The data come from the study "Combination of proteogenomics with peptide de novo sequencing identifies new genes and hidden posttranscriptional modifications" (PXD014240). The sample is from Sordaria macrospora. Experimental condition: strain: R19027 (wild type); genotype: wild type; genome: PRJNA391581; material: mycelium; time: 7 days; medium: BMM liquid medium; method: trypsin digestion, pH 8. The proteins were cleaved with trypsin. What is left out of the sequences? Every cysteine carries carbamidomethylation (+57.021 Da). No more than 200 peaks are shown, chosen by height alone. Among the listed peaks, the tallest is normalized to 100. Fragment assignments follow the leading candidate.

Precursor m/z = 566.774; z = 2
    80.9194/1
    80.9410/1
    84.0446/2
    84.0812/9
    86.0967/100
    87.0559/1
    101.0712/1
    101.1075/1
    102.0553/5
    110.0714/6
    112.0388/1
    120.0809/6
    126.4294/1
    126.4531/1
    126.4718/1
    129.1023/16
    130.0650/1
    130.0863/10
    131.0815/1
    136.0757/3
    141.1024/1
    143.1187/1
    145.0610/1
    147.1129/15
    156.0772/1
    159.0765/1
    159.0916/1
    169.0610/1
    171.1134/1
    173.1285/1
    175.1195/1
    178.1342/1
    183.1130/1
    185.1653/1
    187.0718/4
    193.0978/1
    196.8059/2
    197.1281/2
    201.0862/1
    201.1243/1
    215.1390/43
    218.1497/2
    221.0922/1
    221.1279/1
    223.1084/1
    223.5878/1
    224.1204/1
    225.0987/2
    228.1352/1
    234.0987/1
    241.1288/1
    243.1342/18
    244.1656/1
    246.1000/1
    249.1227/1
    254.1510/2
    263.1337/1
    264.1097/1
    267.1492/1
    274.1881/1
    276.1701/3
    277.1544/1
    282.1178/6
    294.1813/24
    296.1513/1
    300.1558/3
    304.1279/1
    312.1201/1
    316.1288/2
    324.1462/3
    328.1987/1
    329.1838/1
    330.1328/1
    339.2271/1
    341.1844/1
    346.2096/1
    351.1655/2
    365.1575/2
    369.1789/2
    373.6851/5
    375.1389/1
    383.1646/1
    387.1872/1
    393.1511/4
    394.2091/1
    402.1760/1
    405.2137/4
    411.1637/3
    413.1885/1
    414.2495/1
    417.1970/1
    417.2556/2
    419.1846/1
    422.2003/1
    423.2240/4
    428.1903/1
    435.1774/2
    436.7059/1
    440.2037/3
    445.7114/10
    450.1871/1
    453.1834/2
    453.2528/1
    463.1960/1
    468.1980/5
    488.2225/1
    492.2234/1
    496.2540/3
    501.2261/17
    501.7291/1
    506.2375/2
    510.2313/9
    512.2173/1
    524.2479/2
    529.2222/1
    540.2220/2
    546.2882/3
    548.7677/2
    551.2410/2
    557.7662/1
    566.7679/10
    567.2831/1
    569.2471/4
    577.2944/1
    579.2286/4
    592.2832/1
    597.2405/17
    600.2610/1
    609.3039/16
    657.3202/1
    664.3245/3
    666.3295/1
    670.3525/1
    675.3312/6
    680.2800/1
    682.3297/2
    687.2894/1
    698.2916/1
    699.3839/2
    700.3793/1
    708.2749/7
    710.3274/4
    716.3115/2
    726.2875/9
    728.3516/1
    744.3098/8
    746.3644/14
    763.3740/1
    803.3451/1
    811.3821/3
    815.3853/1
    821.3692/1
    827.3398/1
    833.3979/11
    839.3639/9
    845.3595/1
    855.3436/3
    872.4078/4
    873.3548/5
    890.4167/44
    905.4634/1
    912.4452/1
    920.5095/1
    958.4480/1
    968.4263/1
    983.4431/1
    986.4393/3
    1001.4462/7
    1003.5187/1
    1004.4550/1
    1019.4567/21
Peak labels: y1 +K at 147.1129, y2 +F at 294.1813, y3 +E at 423.2240, y4 +W at 609.3039, y5 +H at 746.3644, y5++ at 373.6851, y6 +S at 833.3979, y6++ at 417.1970, y7 +G at 890.4167, y7++ at 445.7114, y8 +E at 1019.4567, y8++ at 510.2313, b2 +IE at 243.1342, b3 +G at 300.1558, b4 +S at 387.1872, b5 +H at 524.2479, b6 +W at 710.3274, b7 +E at 839.3639, b8 +F at 986.4393, y1-H2O at 129.1023, y1-NH3 at 130.0863, y2-H2O at 276.1701, y2-NH3 at 277.1544, y3-H2O at 405.2137, y4-NH3 at 592.2832, y4-H2O++ at 296.1513, y5-H2O at 728.3516, y6-H2O at 815.3853, y7-H2O at 872.4078, y7-H2O++ at 436.7059, y8-H2O at 1001.4462, y8-H2O++ at 501.2261, b4-H2O at 369.1789, b5-H2O at 506.2375, b8-H2O at 968.4263, a2 at 215.1390, a5 at 496.2540, a6 at 682.3297, a8 at 958.4480, prec-H2O++ at 557.7662, int(GS) at 145.0610, int(EG-CO) at 159.0765, int(EG-H2O) at 169.0610, int(EG) at 187.0718, int(SH) at 225.0987, int(GSH-H2O) at 264.1097, int(GSH) at 282.1178, int(WE) at 316.1288, int(HW) at 324.1462, int(EGSH) at 411.1637, int(WEF) at 463.1960, int(GSHW) at 468.1980, int(SHWE) at 540.2220, int(HWEF) at 600.2610, imm. E-H2O at 84.0446, imm. K-NH3 at 84.0812, imm. L/I at 86.0967, imm. K at 101.1075, imm. E at 102.0553, imm. H at 110.0714, imm. F at 120.0809, imm. W at 159.0916, y8-H2O++ iso1 at 501.7291
Leading candidate: IEGSHWEFK 0.99
Modifications: none
Elemental formula: C53H73N13O15
Bonds covered: 8 of 8
Protein: Glutamine synthetase (SMACR_07837, A0A8S8ZSJ5)
Position in protein: 781-789
Organism: Sordaria macrospora
Residues the ladder does not order: none